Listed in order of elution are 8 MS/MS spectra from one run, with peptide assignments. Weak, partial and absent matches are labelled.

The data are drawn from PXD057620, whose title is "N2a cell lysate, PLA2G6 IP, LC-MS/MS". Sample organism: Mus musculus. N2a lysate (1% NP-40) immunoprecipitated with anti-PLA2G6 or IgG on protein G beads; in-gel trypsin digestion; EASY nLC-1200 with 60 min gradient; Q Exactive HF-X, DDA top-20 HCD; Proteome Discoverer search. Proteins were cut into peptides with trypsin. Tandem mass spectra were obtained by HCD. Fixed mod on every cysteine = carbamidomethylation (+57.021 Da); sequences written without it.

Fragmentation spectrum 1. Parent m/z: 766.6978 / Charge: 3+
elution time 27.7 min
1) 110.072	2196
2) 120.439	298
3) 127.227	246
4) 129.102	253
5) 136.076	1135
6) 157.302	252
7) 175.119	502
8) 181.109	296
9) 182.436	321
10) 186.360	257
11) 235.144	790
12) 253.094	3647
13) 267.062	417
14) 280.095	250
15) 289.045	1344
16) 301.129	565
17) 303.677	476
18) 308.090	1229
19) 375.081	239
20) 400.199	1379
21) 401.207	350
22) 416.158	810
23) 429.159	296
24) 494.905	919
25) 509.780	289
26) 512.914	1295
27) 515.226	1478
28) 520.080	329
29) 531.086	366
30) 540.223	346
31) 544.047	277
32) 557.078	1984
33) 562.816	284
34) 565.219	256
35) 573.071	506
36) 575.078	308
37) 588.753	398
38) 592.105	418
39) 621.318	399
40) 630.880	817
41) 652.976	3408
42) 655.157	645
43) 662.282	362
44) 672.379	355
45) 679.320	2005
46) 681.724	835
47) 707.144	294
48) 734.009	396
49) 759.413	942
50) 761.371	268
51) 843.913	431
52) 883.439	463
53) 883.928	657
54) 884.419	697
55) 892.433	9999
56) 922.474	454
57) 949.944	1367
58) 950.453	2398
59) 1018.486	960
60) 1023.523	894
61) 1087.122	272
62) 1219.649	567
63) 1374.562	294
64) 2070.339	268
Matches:
- VYHDPSTQEPVTYSQLQQR plus a sodium ion in place of a proton (+21.982 Da), site not determined	high
From protein: Plectin (Plec, Q9QXS1)
Neutral mass: 2297.072 Da
Annotated peaks:
1) 110.072	2196 [imm(H)]
2) 120.439	298 [n/a]
3) 127.227	246 [n/a]
4) 129.102	253 [n/a]
5) 136.076	1135 [imm(Y)]
6) 157.302	252 [n/a]
7) 175.119	502 [y1]
8) 181.109	296 [n/a]
9) 182.436	321 [n/a]
10) 186.360	257 [n/a]
11) 235.144	790 [a2]
12) 253.094	3647 [int(HD)]
13) 267.062	417 [n/a]
14) 280.095	250 [n/a]
15) 289.045	1344 [n/a]
16) 301.129	565 [int(YH)]
17) 303.677	476 [n/a]
18) 308.090	1229 [n/a]
19) 375.081	239 [n/a]
20) 400.199	1379 [b3]
21) 401.207	350 [n/a]
22) 416.158	810 [int(YHD)]
23) 429.159	296 [n/a]
24) 494.905	919 [n/a]
25) 509.780	289 [n/a]
26) 512.914	1295 [n/a]
27) 515.226	1478 [b4]
28) 520.080	329 [n/a]
29) 531.086	366 [n/a]
30) 540.223	346 [b9^2+]
31) 544.047	277 [n/a]
32) 557.078	1984 [n/a]
33) 562.816	284 [n/a]
34) 565.219	256 [n/a]
35) 573.071	506 [n/a]
36) 575.078	308 [n/a]
37) 588.753	398 [b10^2+]
38) 592.105	418 [n/a]
39) 621.318	399 [n/a]
40) 630.880	817 [n/a]
41) 652.976	3408 [n/a]
42) 655.157	645 [n/a]
43) 662.282	362 [n/a]
44) 672.379	355 [y5]
45) 679.320	2005 [y17^3+]
46) 681.724	835 [n/a]
47) 707.144	294 [n/a]
48) 734.009	396 [n/a]
49) 759.413	942 [y6]
50) 761.371	268 [n/a]
51) 843.913	431 [y14^2+]
52) 883.439	463 [y15-H2O^2+]
53) 883.928	657 [y15-NH3^2+]
54) 884.419	697 [n/a]
55) 892.433	9999 [y15^2+]
56) 922.474	454 [y7]
57) 949.944	1367 [y16^2+]
58) 950.453	2398 [y16^2+ isotope]
59) 1018.486	960 [y17^2+]
60) 1023.523	894 [y8]
61) 1087.122	272 [n/a]
62) 1219.649	567 [y10]
63) 1374.562	294 [n/a]
64) 2070.339	268 [n/a]

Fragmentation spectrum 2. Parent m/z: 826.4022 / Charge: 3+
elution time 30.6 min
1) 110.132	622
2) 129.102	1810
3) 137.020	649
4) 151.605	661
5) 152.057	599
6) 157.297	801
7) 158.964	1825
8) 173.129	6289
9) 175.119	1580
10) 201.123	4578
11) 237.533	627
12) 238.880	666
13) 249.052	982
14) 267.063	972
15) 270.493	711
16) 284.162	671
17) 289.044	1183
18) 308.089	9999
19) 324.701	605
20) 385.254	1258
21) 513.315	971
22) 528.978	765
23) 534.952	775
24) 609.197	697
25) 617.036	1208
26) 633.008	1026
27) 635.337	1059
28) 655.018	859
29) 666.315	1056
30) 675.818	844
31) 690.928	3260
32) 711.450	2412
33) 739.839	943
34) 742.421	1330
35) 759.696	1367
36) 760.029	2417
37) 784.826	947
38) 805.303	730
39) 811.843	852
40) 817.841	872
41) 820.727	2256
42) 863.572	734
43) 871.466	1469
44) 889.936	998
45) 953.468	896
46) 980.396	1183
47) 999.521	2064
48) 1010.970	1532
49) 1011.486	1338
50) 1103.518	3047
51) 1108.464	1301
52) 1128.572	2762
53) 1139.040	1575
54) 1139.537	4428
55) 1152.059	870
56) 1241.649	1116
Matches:
- SLAGQDQEEQKLEQETQQPLR with a sodium ion in place of a proton (+21.982 Da); the site is not settled	high
From protein: Nestin (Nes, Q6P5H2)
Neutral mass: 2476.185 Da
Annotated peaks:
1) 110.132	622 [n/a]
2) 129.102	1810 [n/a]
3) 137.020	649 [n/a]
4) 151.605	661 [n/a]
5) 152.057	599 [n/a]
6) 157.297	801 [n/a]
7) 158.964	1825 [n/a]
8) 173.129	6289 [a2]
9) 175.119	1580 [y1]
10) 201.123	4578 [b2]
11) 237.533	627 [n/a]
12) 238.880	666 [n/a]
13) 249.052	982 [n/a]
14) 267.063	972 [n/a]
15) 270.493	711 [n/a]
16) 284.162	671 [n/a]
17) 289.044	1183 [n/a]
18) 308.089	9999 [n/a]
19) 324.701	605 [n/a]
20) 385.254	1258 [y3]
21) 513.315	971 [y4]
22) 528.978	765 [n/a]
23) 534.952	775 [n/a]
24) 609.197	697 [n/a]
25) 617.036	1208 [n/a]
26) 633.008	1026 [n/a]
27) 635.337	1059 [n/a]
28) 655.018	859 [n/a]
29) 666.315	1056 [b12-H2O^2+]
30) 675.818	844 [n/a]
31) 690.928	3260 [n/a]
32) 711.450	2412 [n/a]
33) 739.839	943 [b13^2+]
34) 742.421	1330 [y6]
35) 759.696	1367 [y19^3+]
36) 760.029	2417 [y19^3+ isotope]
37) 784.826	947 [n/a]
38) 805.303	730 [n/a]
39) 811.843	852 [n/a]
40) 817.841	872 [n/a]
41) 820.727	2256 [prec-NH3^3+]
42) 863.572	734 [n/a]
43) 871.466	1469 [y7]
44) 889.936	998 [n/a]
45) 953.468	896 [y15^2+]
46) 980.396	1183 [b9]
47) 999.521	2064 [y8]
48) 1010.970	1532 [y16^2+]
49) 1011.486	1338 [n/a]
50) 1103.518	3047 [y18^2+]
51) 1108.464	1301 [b10]
52) 1128.572	2762 [y9]
53) 1139.040	1575 [y19^2+]
54) 1139.537	4428 [n/a]
55) 1152.059	870 [b20^2+]
56) 1241.649	1116 [y10]

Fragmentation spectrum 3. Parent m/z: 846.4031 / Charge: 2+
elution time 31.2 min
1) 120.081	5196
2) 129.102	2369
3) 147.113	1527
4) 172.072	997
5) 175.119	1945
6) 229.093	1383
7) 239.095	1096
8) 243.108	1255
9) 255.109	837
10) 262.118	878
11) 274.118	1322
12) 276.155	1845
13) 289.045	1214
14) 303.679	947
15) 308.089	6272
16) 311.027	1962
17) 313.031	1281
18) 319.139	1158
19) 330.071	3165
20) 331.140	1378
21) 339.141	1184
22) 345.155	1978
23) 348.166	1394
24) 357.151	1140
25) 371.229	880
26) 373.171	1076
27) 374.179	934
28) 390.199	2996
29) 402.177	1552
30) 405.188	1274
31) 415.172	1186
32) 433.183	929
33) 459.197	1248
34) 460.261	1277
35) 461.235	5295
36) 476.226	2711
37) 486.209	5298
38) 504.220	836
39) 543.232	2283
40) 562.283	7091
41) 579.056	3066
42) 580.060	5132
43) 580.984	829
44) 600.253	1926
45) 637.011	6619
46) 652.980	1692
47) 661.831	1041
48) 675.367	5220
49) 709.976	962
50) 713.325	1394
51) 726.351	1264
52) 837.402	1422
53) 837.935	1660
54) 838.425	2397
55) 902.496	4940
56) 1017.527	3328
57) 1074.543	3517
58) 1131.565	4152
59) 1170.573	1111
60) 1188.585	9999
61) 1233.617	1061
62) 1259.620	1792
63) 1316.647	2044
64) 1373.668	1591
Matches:
- GNAGGMHHHRINFDK picked at isotope +1	very low
Neutral mass: 1690.792 Da (M+1 peak)
Annotated peaks:
1) 120.081	5196 [imm(F)]
2) 129.102	2369 [y1-H2O]
3) 147.113	1527 [y1]
4) 172.072	997 [b2]
5) 175.119	1945 [n/a]
6) 229.093	1383 [n/a]
7) 239.095	1096 [n/a]
8) 243.108	1255 [b3]
9) 255.109	837 [n/a]
10) 262.118	878 [n/a]
11) 274.118	1322 [n/a]
12) 276.155	1845 [n/a]
13) 289.045	1214 [n/a]
14) 303.679	947 [n/a]
15) 308.089	6272 [n/a]
16) 311.027	1962 [n/a]
17) 313.031	1281 [n/a]
18) 319.139	1158 [n/a]
19) 330.071	3165 [n/a]
20) 331.140	1378 [n/a]
21) 339.141	1184 [b5-H2O]
22) 345.155	1978 [n/a]
23) 348.166	1394 [n/a]
24) 357.151	1140 [b5]
25) 371.229	880 [n/a]
26) 373.171	1076 [n/a]
27) 374.179	934 [n/a]
28) 390.199	2996 [n/a]
29) 402.177	1552 [n/a]
30) 405.188	1274 [n/a]
31) 415.172	1186 [n/a]
32) 433.183	929 [n/a]
33) 459.197	1248 [n/a]
34) 460.261	1277 [n/a]
35) 461.235	5295 [n/a]
36) 476.226	2711 [n/a]
37) 486.209	5298 [n/a]
38) 504.220	836 [n/a]
39) 543.232	2283 [n/a]
40) 562.283	7091 [n/a]
41) 579.056	3066 [n/a]
42) 580.060	5132 [n/a]
43) 580.984	829 [n/a]
44) 600.253	1926 [n/a]
45) 637.011	6619 [n/a]
46) 652.980	1692 [n/a]
47) 661.831	1041 [n/a]
48) 675.367	5220 [n/a]
49) 709.976	962 [n/a]
50) 713.325	1394 [n/a]
51) 726.351	1264 [n/a]
52) 837.402	1422 [prec-NH3^2+]
53) 837.935	1660 [n/a]
54) 838.425	2397 [n/a]
55) 902.496	4940 [n/a]
56) 1017.527	3328 [n/a]
57) 1074.543	3517 [n/a]
58) 1131.565	4152 [n/a]
59) 1170.573	1111 [n/a]
60) 1188.585	9999 [n/a]
61) 1233.617	1061 [n/a]
62) 1259.620	1792 [n/a]
63) 1316.647	2044 [y10-H2O]
64) 1373.668	1591 [y11-H2O]

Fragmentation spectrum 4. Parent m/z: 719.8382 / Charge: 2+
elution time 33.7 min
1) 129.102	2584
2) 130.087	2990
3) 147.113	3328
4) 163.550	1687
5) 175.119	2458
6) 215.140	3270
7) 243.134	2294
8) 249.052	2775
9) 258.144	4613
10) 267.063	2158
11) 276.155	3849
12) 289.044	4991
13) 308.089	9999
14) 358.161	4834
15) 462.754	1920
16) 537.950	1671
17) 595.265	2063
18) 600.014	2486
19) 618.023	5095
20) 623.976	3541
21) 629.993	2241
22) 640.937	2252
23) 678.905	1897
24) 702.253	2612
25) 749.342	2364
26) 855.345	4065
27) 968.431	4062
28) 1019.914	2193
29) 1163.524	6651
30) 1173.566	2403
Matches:
- LEDLLQDAQDEK with a sodium ion in place of a proton (+21.982 Da) (unlocalised)	high
From protein: Plectin (Plec, Q9QXS1)
Neutral mass: 1437.662 Da
Annotated peaks:
1) 129.102	2584 [y1-H2O]
2) 130.087	2990 [y1-NH3]
3) 147.113	3328 [y1]
4) 163.550	1687 [n/a]
5) 175.119	2458 [n/a]
6) 215.140	3270 [a2]
7) 243.134	2294 [b2]
8) 249.052	2775 [n/a]
9) 258.144	4613 [y2-H2O]
10) 267.063	2158 [n/a]
11) 276.155	3849 [y2]
12) 289.044	4991 [n/a]
13) 308.089	9999 [n/a]
14) 358.161	4834 [b3]
15) 462.754	1920 [n/a]
16) 537.950	1671 [n/a]
17) 595.265	2063 [n/a]
18) 600.014	2486 [n/a]
19) 618.023	5095 [n/a]
20) 623.976	3541 [n/a]
21) 629.993	2241 [n/a]
22) 640.937	2252 [n/a]
23) 678.905	1897 [n/a]
24) 702.253	2612 [n/a]
25) 749.342	2364 [n/a]
26) 855.345	4065 [y7]
27) 968.431	4062 [y8]
28) 1019.914	2193 [n/a]
29) 1163.524	6651 [b10]
30) 1173.566	2403 [n/a]

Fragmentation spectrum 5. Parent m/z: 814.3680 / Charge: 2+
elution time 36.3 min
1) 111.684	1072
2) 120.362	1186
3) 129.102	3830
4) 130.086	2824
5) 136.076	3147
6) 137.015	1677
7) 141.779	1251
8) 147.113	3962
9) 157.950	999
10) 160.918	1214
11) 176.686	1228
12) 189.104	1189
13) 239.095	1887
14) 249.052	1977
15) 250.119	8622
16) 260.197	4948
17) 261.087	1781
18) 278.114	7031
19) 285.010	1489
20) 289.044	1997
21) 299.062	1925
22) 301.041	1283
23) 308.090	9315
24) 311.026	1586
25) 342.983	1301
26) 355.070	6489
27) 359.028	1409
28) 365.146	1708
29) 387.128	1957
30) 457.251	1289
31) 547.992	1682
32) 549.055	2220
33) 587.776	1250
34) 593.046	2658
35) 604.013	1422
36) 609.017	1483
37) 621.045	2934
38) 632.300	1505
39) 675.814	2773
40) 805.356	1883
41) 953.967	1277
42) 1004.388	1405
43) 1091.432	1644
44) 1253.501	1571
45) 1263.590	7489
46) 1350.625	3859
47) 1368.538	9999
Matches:
- NYSPYYNTIDDLK and a sodium ion in place of a proton (+21.982 Da), position not fixed by the fragments	low
Neutral mass: 1626.721 Da
Annotated peaks:
1) 111.684	1072 [n/a]
2) 120.362	1186 [n/a]
3) 129.102	3830 [y1-H2O]
4) 130.086	2824 [y1-NH3]
5) 136.076	3147 [imm(Y)]
6) 137.015	1677 [n/a]
7) 141.779	1251 [n/a]
8) 147.113	3962 [y1]
9) 157.950	999 [n/a]
10) 160.918	1214 [n/a]
11) 176.686	1228 [n/a]
12) 189.104	1189 [n/a]
13) 239.095	1887 [n/a]
14) 249.052	1977 [n/a]
15) 250.119	8622 [a2]
16) 260.197	4948 [y2]
17) 261.087	1781 [b2-NH3]
18) 278.114	7031 [b2]
19) 285.010	1489 [n/a]
20) 289.044	1997 [n/a]
21) 299.062	1925 [n/a]
22) 301.041	1283 [n/a]
23) 308.090	9315 [n/a]
24) 311.026	1586 [n/a]
25) 342.983	1301 [n/a]
26) 355.070	6489 [n/a]
27) 359.028	1409 [n/a]
28) 365.146	1708 [b3]
29) 387.128	1957 [n/a]
30) 457.251	1289 [n/a]
31) 547.992	1682 [n/a]
32) 549.055	2220 [n/a]
33) 587.776	1250 [n/a]
34) 593.046	2658 [n/a]
35) 604.013	1422 [n/a]
36) 609.017	1483 [n/a]
37) 621.045	2934 [n/a]
38) 632.300	1505 [y10^2+]
39) 675.814	2773 [y11^2+]
40) 805.356	1883 [prec-H2O^2+]
41) 953.967	1277 [n/a]
42) 1004.388	1405 [n/a]
43) 1091.432	1644 [n/a]
44) 1253.501	1571 [b10]
45) 1263.590	7489 [y10]
46) 1350.625	3859 [y11]
47) 1368.538	9999 [b11]

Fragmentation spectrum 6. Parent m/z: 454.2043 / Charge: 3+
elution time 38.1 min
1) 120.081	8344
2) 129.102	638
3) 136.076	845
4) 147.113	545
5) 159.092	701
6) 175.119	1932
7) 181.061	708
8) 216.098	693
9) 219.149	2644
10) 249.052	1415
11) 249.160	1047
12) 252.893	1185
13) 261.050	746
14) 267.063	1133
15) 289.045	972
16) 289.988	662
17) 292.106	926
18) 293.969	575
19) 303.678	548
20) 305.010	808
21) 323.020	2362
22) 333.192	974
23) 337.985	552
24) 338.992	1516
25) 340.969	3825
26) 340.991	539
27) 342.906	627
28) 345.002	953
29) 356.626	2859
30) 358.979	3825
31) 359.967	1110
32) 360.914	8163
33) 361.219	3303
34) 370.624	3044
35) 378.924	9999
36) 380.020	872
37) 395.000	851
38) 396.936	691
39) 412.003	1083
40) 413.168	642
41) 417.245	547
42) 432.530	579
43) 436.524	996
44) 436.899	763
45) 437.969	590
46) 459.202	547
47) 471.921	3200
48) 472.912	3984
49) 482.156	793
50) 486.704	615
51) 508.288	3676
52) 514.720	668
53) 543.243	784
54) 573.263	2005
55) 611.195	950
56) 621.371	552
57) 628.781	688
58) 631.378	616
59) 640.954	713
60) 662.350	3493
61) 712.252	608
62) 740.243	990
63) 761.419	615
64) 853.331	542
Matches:
- SQVEEELFSVR and a calcium ion in place of two protons (+37.947 Da), position not fixed by the fragments	high
From protein: Plectin (Plec, Q9QXS1)
Neutral mass: 1359.591 Da
Annotated peaks:
1) 120.081	8344 [imm(F)]
2) 129.102	638 [n/a]
3) 136.076	845 [n/a]
4) 147.113	545 [n/a]
5) 159.092	701 [n/a]
6) 175.119	1932 [y1]
7) 181.061	708 [n/a]
8) 216.098	693 [b2]
9) 219.149	2644 [n/a]
10) 249.052	1415 [n/a]
11) 249.160	1047 [n/a]
12) 252.893	1185 [n/a]
13) 261.050	746 [n/a]
14) 267.063	1133 [n/a]
15) 289.045	972 [n/a]
16) 289.988	662 [n/a]
17) 292.106	926 [n/a]
18) 293.969	575 [n/a]
19) 303.678	548 [n/a]
20) 305.010	808 [n/a]
21) 323.020	2362 [n/a]
22) 333.192	974 [n/a]
23) 337.985	552 [n/a]
24) 338.992	1516 [n/a]
25) 340.969	3825 [n/a]
26) 340.991	539 [n/a]
27) 342.906	627 [n/a]
28) 345.002	953 [n/a]
29) 356.626	2859 [n/a]
30) 358.979	3825 [n/a]
31) 359.967	1110 [n/a]
32) 360.914	8163 [n/a]
33) 361.219	3303 [y3]
34) 370.624	3044 [n/a]
35) 378.924	9999 [n/a]
36) 380.020	872 [n/a]
37) 395.000	851 [n/a]
38) 396.936	691 [n/a]
39) 412.003	1083 [n/a]
40) 413.168	642 [n/a]
41) 417.245	547 [n/a]
42) 432.530	579 [n/a]
43) 436.524	996 [n/a]
44) 436.899	763 [n/a]
45) 437.969	590 [n/a]
46) 459.202	547 [y7^2+]
47) 471.921	3200 [n/a]
48) 472.912	3984 [n/a]
49) 482.156	793 [n/a]
50) 486.704	615 [n/a]
51) 508.288	3676 [y4]
52) 514.720	668 [y8-H2O^2+]
53) 543.243	784 [n/a]
54) 573.263	2005 [n/a]
55) 611.195	950 [n/a]
56) 621.371	552 [y5]
57) 628.781	688 [y10-NH3^2+]
58) 631.378	616 [n/a]
59) 640.954	713 [n/a]
60) 662.350	3493 [n/a]
61) 712.252	608 [n/a]
62) 740.243	990 [b6]
63) 761.419	615 [n/a]
64) 853.331	542 [b7]

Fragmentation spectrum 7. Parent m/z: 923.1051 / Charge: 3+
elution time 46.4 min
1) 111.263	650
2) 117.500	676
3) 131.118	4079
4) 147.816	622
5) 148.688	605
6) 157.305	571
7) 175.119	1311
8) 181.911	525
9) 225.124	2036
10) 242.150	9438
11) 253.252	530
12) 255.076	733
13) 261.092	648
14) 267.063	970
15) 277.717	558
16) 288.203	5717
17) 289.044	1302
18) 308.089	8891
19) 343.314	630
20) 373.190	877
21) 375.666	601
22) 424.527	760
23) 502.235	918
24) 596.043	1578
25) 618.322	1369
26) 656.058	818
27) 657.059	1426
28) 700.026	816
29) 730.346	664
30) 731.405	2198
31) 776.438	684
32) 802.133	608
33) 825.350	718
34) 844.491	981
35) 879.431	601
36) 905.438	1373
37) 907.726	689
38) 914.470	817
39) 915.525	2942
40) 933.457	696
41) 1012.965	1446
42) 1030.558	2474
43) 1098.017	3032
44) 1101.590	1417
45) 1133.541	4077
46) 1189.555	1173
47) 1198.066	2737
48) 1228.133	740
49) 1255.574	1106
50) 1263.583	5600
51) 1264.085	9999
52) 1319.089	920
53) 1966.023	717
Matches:
- LQMEAGLCEEQLNQADALLQSDIR, carrying a sodium ion in place of a proton (+21.982 Da) at an undetermined site	high
From protein: Plectin (Plec, Q9QXS1)
Neutral mass: 2766.293 Da
Annotated peaks:
1) 111.263	650 [n/a]
2) 117.500	676 [n/a]
3) 131.118	4079 [n/a]
4) 147.816	622 [n/a]
5) 148.688	605 [n/a]
6) 157.305	571 [n/a]
7) 175.119	1311 [y1]
8) 181.911	525 [n/a]
9) 225.124	2036 [b2-NH3]
10) 242.150	9438 [b2]
11) 253.252	530 [n/a]
12) 255.076	733 [n/a]
13) 261.092	648 [int(ME)]
14) 267.063	970 [n/a]
15) 277.717	558 [n/a]
16) 288.203	5717 [y2]
17) 289.044	1302 [n/a]
18) 308.089	8891 [n/a]
19) 343.314	630 [n/a]
20) 373.190	877 [b3]
21) 375.666	601 [n/a]
22) 424.527	760 [n/a]
23) 502.235	918 [b4]
24) 596.043	1578 [n/a]
25) 618.322	1369 [y5]
26) 656.058	818 [n/a]
27) 657.059	1426 [n/a]
28) 700.026	816 [n/a]
29) 730.346	664 [n/a]
30) 731.405	2198 [y6]
31) 776.438	684 [n/a]
32) 802.133	608 [n/a]
33) 825.350	718 [n/a]
34) 844.491	981 [y7]
35) 879.431	601 [n/a]
36) 905.438	1373 [n/a]
37) 907.726	689 [n/a]
38) 914.470	817 [n/a]
39) 915.525	2942 [y8]
40) 933.457	696 [n/a]
41) 1012.965	1446 [y17^2+]
42) 1030.558	2474 [y9]
43) 1098.017	3032 [y19^2+]
44) 1101.590	1417 [y10]
45) 1133.541	4077 [y20^2+]
46) 1189.555	1173 [y21-NH3^2+]
47) 1198.066	2737 [y21^2+]
48) 1228.133	740 [n/a]
49) 1255.574	1106 [n/a]
50) 1263.583	5600 [y22^2+]
51) 1264.085	9999 [y22^2+ isotope]
52) 1319.089	920 [y23-NH3^2+]
53) 1966.023	717 [n/a]

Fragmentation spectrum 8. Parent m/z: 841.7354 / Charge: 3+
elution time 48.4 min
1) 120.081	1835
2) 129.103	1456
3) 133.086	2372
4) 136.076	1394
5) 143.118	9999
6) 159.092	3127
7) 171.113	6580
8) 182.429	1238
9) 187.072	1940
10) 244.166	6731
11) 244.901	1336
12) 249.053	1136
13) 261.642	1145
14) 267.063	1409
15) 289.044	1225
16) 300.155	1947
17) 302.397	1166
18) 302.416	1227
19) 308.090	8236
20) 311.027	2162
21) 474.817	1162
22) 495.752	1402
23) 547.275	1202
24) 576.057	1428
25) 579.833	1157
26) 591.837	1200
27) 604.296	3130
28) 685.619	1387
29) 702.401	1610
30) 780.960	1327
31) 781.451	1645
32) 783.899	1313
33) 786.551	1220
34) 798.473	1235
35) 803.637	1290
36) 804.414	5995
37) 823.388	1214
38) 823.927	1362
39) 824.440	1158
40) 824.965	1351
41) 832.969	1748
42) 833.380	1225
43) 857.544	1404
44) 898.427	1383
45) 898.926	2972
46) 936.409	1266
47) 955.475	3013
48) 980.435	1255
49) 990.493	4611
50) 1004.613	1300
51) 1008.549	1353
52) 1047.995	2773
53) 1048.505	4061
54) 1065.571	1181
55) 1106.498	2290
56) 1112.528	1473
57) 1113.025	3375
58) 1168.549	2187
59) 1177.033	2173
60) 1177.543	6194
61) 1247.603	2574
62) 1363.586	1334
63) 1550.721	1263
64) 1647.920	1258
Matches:
- AVEEGELLQDAVGEAWSLGSSEPK and a sodium ion in place of a proton (+21.982 Da), position not fixed by the fragments	high
From protein: Nestin (Nes, Q6P5H2)
Neutral mass: 2522.184 Da
Annotated peaks:
1) 120.081	1835 [n/a]
2) 129.103	1456 [y1-H2O]
3) 133.086	2372 [n/a]
4) 136.076	1394 [n/a]
5) 143.118	9999 [a2]
6) 159.092	3127 [imm(W)]
7) 171.113	6580 [b2]
8) 182.429	1238 [n/a]
9) 187.072	1940 [int(EG)]
10) 244.166	6731 [y2]
11) 244.901	1336 [n/a]
12) 249.053	1136 [n/a]
13) 261.642	1145 [n/a]
14) 267.063	1409 [n/a]
15) 289.044	1225 [n/a]
16) 300.155	1947 [b3]
17) 302.397	1166 [n/a]
18) 302.416	1227 [n/a]
19) 308.090	8236 [n/a]
20) 311.027	2162 [n/a]
21) 474.817	1162 [n/a]
22) 495.752	1402 [y9^2+]
23) 547.275	1202 [y5]
24) 576.057	1428 [n/a]
25) 579.833	1157 [n/a]
26) 591.837	1200 [n/a]
27) 604.296	3130 [y6]
28) 685.619	1387 [n/a]
29) 702.401	1610 [n/a]
30) 780.960	1327 [n/a]
31) 781.451	1645 [n/a]
32) 783.899	1313 [n/a]
33) 786.551	1220 [n/a]
34) 798.473	1235 [n/a]
35) 803.637	1290 [n/a]
36) 804.414	5995 [y8]
37) 823.388	1214 [n/a]
38) 823.927	1362 [n/a]
39) 824.440	1158 [n/a]
40) 824.965	1351 [n/a]
41) 832.969	1748 [n/a]
42) 833.380	1225 [y16-NH3^2+]
43) 857.544	1404 [n/a]
44) 898.427	1383 [y17^2+]
45) 898.926	2972 [n/a]
46) 936.409	1266 [n/a]
47) 955.475	3013 [n/a]
48) 980.435	1255 [n/a]
49) 990.493	4611 [y9]
50) 1004.613	1300 [n/a]
51) 1008.549	1353 [n/a]
52) 1047.995	2773 [y20^2+]
53) 1048.505	4061 [y20^2+ isotope]
54) 1065.571	1181 [n/a]
55) 1106.498	2290 [b10]
56) 1112.528	1473 [y21^2+]
57) 1113.025	3375 [y21^2+ isotope]
58) 1168.549	2187 [y22-NH3^2+]
59) 1177.033	2173 [y22^2+]
60) 1177.543	6194 [b11]
61) 1247.603	2574 [y12]
62) 1363.586	1334 [n/a]
63) 1550.721	1263 [n/a]
64) 1647.920	1258 [n/a]